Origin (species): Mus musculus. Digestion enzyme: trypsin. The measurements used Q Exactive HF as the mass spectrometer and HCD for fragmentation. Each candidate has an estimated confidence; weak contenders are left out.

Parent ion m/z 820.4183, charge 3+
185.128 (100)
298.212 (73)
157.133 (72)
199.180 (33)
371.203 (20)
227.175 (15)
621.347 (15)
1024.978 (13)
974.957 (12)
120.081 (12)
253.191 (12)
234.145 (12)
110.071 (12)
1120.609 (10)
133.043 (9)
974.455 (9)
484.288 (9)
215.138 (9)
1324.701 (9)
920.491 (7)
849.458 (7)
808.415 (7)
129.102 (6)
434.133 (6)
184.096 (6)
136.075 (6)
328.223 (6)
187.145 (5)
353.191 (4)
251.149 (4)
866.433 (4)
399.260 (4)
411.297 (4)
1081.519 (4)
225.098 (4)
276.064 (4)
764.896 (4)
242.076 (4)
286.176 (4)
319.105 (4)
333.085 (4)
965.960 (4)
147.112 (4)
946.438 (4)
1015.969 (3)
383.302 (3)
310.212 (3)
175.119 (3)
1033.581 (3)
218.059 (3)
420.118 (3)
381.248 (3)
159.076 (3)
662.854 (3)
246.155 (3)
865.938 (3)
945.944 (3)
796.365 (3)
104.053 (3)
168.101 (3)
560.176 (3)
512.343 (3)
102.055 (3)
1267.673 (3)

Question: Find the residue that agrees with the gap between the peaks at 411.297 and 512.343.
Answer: They sit 101.046 apart, and that matches threonine (T) (residue mass 101.048).

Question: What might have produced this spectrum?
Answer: AILITGC[+57.0215]DSGFGFSLAK[+100.0160]HLHSK
Probability correct: 0.99
Runners-up: none

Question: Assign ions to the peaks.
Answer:
* 110.071 = imm. H
* 120.081 = imm. F
* 129.102 = y1-H2O
* 133.043 = imm. C(cam)
* 147.112 = y1
* 157.133 = a2
* 159.076 = internal TG
* 185.128 = b2
* 187.145 = internal IT-CO
* 199.180 = internal IL-CO
* 215.138 = internal IT
* 218.059 = internal GC[+57.0215]
* 225.098 = internal HS
* 227.175 = internal IL
* 234.145 = y2
* 251.149 = internal HL
* 276.064 = internal C[+57.0215]D
* 298.212 = b3
* 310.212 = internal LIT-H2O
* 319.105 = internal TGC[+57.0215]
* 328.223 = internal LIT
* 333.085 = internal GC[+57.0215]D
* 353.191 = y3-H2O
* 371.203 = y3
* 383.302 = a4
* 411.297 = b4
* 420.118 = internal GC[+57.0215]DS
* 434.133 = internal TGC[+57.0215]D
* 484.288 = y4
* 512.343 = b5
* 621.347 = y5
* 662.854 = y11++
* 764.896 = y13++
* 808.415 = y14++
* 849.458 = y6
* 920.491 = y7
* 945.944 = y16++
* 946.438 = y16++ 13C
* 974.455 = y17++
* 974.957 = y17++ 13C
* 1015.969 = y18-H2O++
* 1024.978 = y18++
* 1033.581 = y8
* 1081.519 = y19++
* 1120.609 = y9
* 1267.673 = y10
* 1324.701 = y11

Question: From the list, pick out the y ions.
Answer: y1, y2, y3, y4, y5, y6, y7, y8, y9, y10, y11, y13, y14, y16, y17, y18 and y19.

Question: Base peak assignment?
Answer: m/z 185.128 is identified as b2, representing the first 2 residues (AI), charge 1+.